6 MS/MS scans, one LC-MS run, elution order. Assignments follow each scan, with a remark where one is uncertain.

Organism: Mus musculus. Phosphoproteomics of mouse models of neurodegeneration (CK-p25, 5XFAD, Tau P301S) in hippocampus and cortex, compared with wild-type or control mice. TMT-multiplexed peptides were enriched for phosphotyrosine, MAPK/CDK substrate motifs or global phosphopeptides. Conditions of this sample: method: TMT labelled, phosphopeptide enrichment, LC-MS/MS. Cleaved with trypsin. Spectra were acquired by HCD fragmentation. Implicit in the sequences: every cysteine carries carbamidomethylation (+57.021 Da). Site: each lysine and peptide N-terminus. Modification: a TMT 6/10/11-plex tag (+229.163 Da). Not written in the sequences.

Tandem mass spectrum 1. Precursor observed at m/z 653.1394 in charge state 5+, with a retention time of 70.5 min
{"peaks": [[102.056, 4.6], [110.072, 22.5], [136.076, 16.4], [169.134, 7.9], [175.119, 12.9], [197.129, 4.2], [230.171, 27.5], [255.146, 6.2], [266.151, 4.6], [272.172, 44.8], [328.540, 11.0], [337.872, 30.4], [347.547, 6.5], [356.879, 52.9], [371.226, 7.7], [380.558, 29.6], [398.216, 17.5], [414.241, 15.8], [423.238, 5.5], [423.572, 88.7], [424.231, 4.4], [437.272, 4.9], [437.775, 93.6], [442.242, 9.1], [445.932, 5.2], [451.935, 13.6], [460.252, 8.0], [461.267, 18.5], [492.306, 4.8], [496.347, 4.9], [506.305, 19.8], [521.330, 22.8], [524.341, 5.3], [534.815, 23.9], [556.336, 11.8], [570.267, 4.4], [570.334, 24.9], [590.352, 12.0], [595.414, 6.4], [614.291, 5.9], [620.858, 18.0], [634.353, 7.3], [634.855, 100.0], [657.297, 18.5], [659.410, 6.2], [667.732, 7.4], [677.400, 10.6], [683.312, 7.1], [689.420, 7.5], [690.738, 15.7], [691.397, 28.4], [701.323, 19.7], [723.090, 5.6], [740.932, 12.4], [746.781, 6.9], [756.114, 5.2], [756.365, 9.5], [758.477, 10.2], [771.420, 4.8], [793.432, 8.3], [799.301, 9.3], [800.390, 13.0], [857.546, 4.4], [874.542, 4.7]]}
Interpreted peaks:
* 102.056 = imm(E)
* 110.072 = imm(H)
* 136.076 = imm(Y)
* 169.134 = int(PV-CO)
* 175.119 = y1
* 197.129 = int(PV)
* 230.171 = whole tag
* 255.146 = y2-NH3
* 272.172 = y2
* 337.872 = b5³⁺
* 356.879 = b6³⁺
* 380.558 = b7³⁺
* 423.572 = b8³⁺
* 437.775 = b4²⁺
* 442.242 = y4-H3PO4
* 461.267 = b9³⁺
* 506.305 = b5²⁺
* 521.330 = int(YK)
* 534.815 = b6²⁺
* 570.334 = b7²⁺
* 614.291 = y6-H3PO4
* 634.855 = b8²⁺
* 667.732 = b12³⁺
* 691.397 = b9²⁺
* 701.323 = y7-H3PO4
* 740.932 = b10²⁺
* 799.301 = y7
* 800.390 = y8-H3PO4
* 874.542 = b4
Likeliest peptide: AKTDHGAEIVYKS(+79.97)PVVSGDTS(+79.97)PR
Probability correct: 65%
Not ruled out: AKTDHGAEIVY(+79.97)KSPVVSGDTS(+79.97)PR (prob. 15%); AKTDHGAEIVYKS(+79.97)PVVS(+79.97)GDTSPR (prob. 5%); AKTDHGAEIVYKS(+79.97)PVVSGDT(+79.97)SPR (prob. 5%)

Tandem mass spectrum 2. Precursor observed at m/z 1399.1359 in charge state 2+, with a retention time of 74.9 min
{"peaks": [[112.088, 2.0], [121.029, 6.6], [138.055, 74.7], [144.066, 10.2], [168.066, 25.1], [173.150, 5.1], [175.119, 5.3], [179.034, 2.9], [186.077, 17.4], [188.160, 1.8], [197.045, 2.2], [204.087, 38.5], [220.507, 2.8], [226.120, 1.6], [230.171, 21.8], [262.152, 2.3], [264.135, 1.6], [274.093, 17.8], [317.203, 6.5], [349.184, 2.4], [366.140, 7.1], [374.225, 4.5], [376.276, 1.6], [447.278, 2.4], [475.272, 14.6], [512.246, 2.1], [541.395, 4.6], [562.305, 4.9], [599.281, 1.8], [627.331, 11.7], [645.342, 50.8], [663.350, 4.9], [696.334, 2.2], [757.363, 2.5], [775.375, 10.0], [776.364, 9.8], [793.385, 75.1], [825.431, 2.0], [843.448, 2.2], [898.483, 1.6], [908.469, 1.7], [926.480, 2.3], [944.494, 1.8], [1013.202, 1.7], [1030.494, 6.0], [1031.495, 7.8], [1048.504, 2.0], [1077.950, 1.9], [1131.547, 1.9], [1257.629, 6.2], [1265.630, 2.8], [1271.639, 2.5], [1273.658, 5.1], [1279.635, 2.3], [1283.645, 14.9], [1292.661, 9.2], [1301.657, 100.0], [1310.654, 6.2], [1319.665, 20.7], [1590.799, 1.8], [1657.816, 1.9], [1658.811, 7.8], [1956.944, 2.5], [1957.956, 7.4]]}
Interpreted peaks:
* 112.088 = imm(R-NH3)
* 175.119 = y1
* 230.171 = whole tag
* 262.152 = y2
* 317.203 = b1
* 349.184 = y3
* 366.140 = int(AIT(+79.97))
* 374.225 = b2
* 447.278 = a3
* 475.272 = b3
* 512.246 = y4
* 562.305 = b4
* 599.281 = y5
* 645.342 = b5-H2O
* 663.350 = b5
* 696.334 = y6
* 775.375 = y7-H2O
* 776.364 = y7-NH3
* 793.385 = y7
* 843.448 = b7-H2O
* 944.494 = b8-H3PO4
* 1030.494 = y10-H2O
* 1031.495 = y10-H2O iso1
* 1048.504 = y10
* 1131.547 = y11-H3PO4
* 1657.816 = y17-H3PO4
Likeliest peptide: SGTSTPTT(+79.97)PGSTAIT(+79.97)PGTPPSYSSR
Probability correct: 45%
Not ruled out: SGTSTPT(+79.97)TPGSTAIT(+79.97)PGTPPSYSSR (prob. 25%); SGTST(+79.97)PTTPGSTAIT(+79.97)PGTPPSYSSR (prob. 5%); SGTSTPTT(+79.97)PGSTAITPGT(+79.97)PPSYSSR (prob. 5%)

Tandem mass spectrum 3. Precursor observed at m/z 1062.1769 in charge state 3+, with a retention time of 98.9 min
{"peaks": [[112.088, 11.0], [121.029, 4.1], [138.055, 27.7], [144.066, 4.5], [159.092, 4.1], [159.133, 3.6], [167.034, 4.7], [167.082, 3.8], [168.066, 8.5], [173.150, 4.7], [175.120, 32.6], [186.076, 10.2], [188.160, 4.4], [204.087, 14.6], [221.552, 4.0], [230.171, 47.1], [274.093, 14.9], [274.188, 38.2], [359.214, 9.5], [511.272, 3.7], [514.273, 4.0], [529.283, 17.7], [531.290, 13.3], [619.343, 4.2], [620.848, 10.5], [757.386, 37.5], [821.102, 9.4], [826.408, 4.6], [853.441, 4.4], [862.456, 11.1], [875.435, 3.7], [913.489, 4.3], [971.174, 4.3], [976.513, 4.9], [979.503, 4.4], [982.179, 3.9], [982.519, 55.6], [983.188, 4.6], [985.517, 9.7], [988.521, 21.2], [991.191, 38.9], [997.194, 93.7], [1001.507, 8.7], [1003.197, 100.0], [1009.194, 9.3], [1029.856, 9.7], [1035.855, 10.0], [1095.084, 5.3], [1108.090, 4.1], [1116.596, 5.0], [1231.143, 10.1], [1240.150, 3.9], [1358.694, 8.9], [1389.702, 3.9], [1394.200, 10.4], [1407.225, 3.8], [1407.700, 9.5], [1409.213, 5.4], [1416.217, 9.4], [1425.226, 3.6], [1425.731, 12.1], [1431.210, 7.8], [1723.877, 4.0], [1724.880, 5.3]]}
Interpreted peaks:
* 112.088 = imm(R-NH3)
* 159.092 = imm(W)
* 175.120 = y1
* 230.171 = whole tag
* 274.188 = y2
* 359.214 = b1
* 529.283 = b3-H3PO4
* 531.290 = y4
* 620.848 = y9-H3PO4²⁺
* 757.386 = y6
* 826.408 = y7-H3PO4
* 862.456 = y13-H3PO4²⁺
Likeliest peptide: ETS(+79.97)PTRGEPVPAWEGKS(+79.97)PEQEVR
Probability correct: 60%
Not ruled out: ET(+79.97)SPTRGEPVPAWEGKS(+79.97)PEQEVR (prob. 20%); ETSPT(+79.97)RGEPVPAWEGKS(+79.97)PEQEVR (prob. 5%)

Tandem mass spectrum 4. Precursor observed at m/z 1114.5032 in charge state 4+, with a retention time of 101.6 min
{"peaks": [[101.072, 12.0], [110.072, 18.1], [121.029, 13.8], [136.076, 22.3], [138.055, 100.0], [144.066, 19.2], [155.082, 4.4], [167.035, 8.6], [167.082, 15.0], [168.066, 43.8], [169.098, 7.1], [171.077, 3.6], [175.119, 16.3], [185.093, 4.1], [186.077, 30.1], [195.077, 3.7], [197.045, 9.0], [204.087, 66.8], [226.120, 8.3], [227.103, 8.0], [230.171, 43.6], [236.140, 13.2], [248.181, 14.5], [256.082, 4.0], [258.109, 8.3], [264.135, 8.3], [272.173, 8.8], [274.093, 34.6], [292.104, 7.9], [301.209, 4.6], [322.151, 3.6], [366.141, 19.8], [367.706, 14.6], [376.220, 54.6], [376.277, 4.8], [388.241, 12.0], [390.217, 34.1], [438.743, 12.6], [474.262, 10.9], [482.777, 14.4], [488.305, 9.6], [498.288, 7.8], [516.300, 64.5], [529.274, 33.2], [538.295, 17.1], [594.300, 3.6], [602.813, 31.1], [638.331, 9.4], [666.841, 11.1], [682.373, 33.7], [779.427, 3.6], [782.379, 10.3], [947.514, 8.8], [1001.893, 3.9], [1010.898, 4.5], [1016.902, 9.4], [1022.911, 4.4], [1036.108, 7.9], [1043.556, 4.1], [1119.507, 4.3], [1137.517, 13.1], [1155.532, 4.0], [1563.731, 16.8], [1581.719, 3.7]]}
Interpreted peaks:
* 101.072 = imm(Q)
* 110.072 = imm(H)
* 136.076 = imm(Y)
* 175.119 = y1
* 230.171 = whole tag
* 258.109 = int(EAG)
* 301.209 = b1
* 322.151 = int(HPS)
* 388.241 = b2
* 488.305 = a3
* 498.288 = b3-H2O
* 516.300 = b3
* 529.274 = y4
* 682.373 = b5-H3PO4
* 779.427 = b6-H3PO4
* 782.379 = y7-H3PO4
* 947.514 = b8-H3PO4
* 1563.731 = y14-H3PO4
Likeliest peptide: ASQPS(+79.97)PPAQEAGYSTLAQSYTPDHPSELPEEPSS(+79.97)PQER
Probability correct: 70%
Not ruled out: ASQPS(+79.97)PPAQEAGYSTLAQSYTPDHPSELPEEPS(+79.97)SPQER (prob. 15%)

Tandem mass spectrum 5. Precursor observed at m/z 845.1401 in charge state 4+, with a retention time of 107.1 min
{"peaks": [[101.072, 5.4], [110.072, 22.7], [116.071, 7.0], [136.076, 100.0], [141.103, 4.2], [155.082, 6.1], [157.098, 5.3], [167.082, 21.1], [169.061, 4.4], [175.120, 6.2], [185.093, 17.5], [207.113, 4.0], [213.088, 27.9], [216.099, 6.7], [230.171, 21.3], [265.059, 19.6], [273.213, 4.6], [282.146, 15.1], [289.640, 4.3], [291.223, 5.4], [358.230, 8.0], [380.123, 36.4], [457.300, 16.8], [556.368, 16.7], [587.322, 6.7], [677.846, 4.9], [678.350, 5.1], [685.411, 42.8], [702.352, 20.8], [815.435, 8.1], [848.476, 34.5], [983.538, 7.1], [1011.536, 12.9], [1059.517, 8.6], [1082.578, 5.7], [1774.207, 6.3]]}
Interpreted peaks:
* 101.072 = imm(Q)
* 116.071 = y1
* 136.076 = imm(Y)
* 155.082 = int(PG)
* 185.093 = y2-H3PO4
* 216.099 = int(SQ)
* 230.171 = whole tag
* 265.059 = y2-H2O
* 282.146 = y3-H3PO4
* 358.230 = b1
* 380.123 = y3
* 457.300 = b2
* 556.368 = b3
* 685.411 = b4
* 848.476 = b5
* 983.538 = a6
* 1011.536 = b6
* 1082.578 = b7
Likeliest peptide: QVVEYYASQGIS(+79.97)PGAPRPSTPAM(+15.99)TPSPS(+79.97)P
Probability correct: 30%
Not ruled out: QVVEYYASQGISPGAPRPST(+79.97)PAM(+15.99)TPSPS(+79.97)P (prob. 20%); QVVEYYASQGISPGAPRPSTPAM(+15.99)T(+79.97)PSPS(+79.97)P (prob. 20%); QVVEYYASQGISPGAPRPSTPAM(+15.99)TPS(+79.97)PS(+79.97)P (prob. 10%)

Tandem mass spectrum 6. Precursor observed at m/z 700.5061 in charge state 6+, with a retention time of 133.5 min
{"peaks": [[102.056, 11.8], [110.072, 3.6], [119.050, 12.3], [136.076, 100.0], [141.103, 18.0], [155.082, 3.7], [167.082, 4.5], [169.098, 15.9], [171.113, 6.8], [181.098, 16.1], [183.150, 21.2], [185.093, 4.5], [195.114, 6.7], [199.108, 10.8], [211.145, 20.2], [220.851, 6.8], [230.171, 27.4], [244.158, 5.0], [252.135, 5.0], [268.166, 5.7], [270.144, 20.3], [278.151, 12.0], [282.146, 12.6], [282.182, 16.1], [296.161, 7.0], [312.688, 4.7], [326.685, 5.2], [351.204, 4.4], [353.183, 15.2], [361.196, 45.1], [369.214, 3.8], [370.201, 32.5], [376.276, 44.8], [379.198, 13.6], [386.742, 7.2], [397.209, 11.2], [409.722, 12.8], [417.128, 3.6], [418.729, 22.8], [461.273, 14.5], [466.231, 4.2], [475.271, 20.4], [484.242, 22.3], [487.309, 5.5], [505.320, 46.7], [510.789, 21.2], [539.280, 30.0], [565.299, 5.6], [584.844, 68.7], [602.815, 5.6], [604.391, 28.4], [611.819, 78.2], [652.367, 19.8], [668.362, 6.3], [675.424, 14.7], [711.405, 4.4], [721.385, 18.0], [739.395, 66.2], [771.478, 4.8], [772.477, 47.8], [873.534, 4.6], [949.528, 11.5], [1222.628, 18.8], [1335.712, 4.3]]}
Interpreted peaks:
* 102.056 = imm(E)
* 110.072 = imm(H)
* 136.076 = imm(Y)
* 141.103 = int(PA-CO)
* 167.082 = int(SP-H2O)
* 169.098 = int(PA)
* 171.113 = int(AV)
* 181.098 = int(PT-H2O)
* 183.150 = int(PL-CO)
* 185.093 = int(SP)
* 195.114 = int(PP)
* 199.108 = int(PT)
* 211.145 = int(PL)
* 230.171 = whole tag
* 244.158 = y2-H2O²⁺
* 268.166 = int(PAV)
* 270.144 = b3²⁺
* 278.151 = int(PPT-H2O)
* 282.182 = int(PLA)
* 296.161 = int(PPT)
* 326.685 = b4²⁺
* 361.196 = b5-H2O²⁺
* 369.214 = int(SPLA)
* 370.201 = b5²⁺
* 376.276 = y1
* 386.742 = y5²⁺
* 397.209 = int(PPTT)
* 409.722 = b6-H2O²⁺
* 417.128 = int(DEGD)
* 418.729 = b6²⁺
* 475.271 = b7²⁺
* 484.242 = int(PLASD)
* 487.309 = y2-H2O
* 505.320 = y2
* 510.789 = b8²⁺
* 539.280 = b3
* 565.299 = int(PPTTPA)
* 584.844 = y9²⁺
* 602.815 = b10-H2O²⁺
* 604.391 = y3
* 611.819 = b10²⁺
* 652.367 = b4
* 668.362 = b11²⁺
* 675.424 = y4
* 711.405 = a5
* 721.385 = b5-H2O
* 739.395 = b5
* 772.477 = y5
* 873.534 = y6
* 949.528 = b7
* 1222.628 = b10
* 1335.712 = b11
Likeliest peptide: GHDLSPLASDILTNTS(+79.97)GSM(+15.99)DEGDDYLPPTTPAVEK
Probability correct: 20%
Not ruled out: GHDLSPLASDILTNTSGS(+79.97)M(+15.99)DEGDDYLPPTTPAVEK (prob. 20%); GHDLSPLASDILT(+79.97)NTSGSM(+15.99)DEGDDYLPPTTPAVEK (prob. 15%); GHDLSPLASDILTNT(+79.97)SGSM(+15.99)DEGDDYLPPTTPAVEK (prob. 15%)